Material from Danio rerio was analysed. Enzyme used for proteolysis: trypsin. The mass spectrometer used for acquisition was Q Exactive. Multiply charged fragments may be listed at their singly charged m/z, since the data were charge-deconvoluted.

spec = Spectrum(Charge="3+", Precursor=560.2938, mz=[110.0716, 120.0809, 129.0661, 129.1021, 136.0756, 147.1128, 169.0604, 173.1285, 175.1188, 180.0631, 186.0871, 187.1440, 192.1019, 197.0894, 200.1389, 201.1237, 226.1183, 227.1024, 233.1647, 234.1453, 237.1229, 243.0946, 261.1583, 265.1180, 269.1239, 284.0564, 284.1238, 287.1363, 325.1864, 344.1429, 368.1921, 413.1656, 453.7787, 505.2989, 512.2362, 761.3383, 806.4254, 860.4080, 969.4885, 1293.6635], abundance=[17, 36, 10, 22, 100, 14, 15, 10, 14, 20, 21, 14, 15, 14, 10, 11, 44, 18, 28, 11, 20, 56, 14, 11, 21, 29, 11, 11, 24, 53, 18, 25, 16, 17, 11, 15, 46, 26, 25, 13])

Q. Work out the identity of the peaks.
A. y1 +K 147.1128, y2 +S 234.1453, y5 +SAL 505.2989, y8 +N[+0.9840]SV 806.4254, y9 +Y 969.4885, y12 +PQV 1293.6635, b2 +GQ 186.0871, b3 +T 287.1363, y1-H2O 129.1021, y4-NH3^2 201.1237, b2-NH3 169.0604, b3-H2O 269.1239, b4-H2O 368.1921, int. VPQ 325.1864, imm. Y 136.0756

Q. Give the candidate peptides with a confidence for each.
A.
#1 GQTVPQVYN[+0.9840]SVSALSK [very likely, 95%]

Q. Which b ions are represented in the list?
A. b2 and b3.